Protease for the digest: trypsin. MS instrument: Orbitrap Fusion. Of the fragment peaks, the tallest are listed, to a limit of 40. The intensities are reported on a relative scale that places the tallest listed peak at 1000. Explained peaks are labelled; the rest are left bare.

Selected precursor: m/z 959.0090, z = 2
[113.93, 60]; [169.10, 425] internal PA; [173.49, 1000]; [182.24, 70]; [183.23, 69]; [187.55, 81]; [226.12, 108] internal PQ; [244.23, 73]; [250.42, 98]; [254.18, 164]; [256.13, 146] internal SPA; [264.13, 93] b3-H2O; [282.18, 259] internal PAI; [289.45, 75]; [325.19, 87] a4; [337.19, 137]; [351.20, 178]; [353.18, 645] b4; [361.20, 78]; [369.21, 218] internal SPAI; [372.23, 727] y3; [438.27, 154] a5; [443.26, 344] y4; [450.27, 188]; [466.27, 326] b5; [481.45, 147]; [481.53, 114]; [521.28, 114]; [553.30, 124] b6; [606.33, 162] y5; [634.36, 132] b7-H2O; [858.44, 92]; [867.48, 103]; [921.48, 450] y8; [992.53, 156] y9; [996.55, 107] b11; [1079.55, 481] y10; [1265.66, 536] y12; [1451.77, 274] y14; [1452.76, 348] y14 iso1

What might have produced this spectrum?
PSPAISVSVSAPAFYAPQK
Reliability: 0.99
Could also be: -

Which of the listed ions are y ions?
y3, y4, y5, y8, y9, y10, y12 and y14.

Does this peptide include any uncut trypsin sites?
Zero.

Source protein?
Zyxin (ZYX, Q15942), residues 6 to 24.